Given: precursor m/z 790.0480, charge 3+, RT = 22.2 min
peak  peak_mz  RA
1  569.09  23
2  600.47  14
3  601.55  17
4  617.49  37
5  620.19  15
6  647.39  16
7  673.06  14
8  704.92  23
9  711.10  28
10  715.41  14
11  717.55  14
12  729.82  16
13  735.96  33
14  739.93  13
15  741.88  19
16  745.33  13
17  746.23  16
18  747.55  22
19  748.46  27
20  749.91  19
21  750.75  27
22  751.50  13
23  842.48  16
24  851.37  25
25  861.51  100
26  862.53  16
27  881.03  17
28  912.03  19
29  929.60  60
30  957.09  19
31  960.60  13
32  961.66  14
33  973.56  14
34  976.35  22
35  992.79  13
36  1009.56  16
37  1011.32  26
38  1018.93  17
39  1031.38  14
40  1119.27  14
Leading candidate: AFQYHSKEQQC[Carbamidomethyl]VIMAENRK as its M+1 isotope (prob. 70%) / AFQYHSKEQ[Deamidated]QC[Carbamidomethyl]VIMAENRK (prob. 5%) / AFQYHSKEQQ[Deamidated]C[Carbamidomethyl]VIMAENRK (prob. 5%)
Observed mass: 2367.122 Da (M+1 peak)
Peak assignments under the best match:
* 617.49 = y5
* 748.46 = y6
* 861.51 = y7
* 960.60 = y8
* 929.60 = y15 2+
* 1011.32 = y16 2+
* 647.39 = b5
* 973.56 = b8-H2O

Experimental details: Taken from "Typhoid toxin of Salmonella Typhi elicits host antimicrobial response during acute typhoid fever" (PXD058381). Biological source: Homo sapiens. Recorded for this sample: material: blood plasma, immunodepleted of 14 abundant proteins. Proteins were subjected to digestion with trypsin. The spectra come from LTQ Orbitrap Elite, and fragmentation was by CID. The fragment scans are low resolution (about ±0.5 m/z).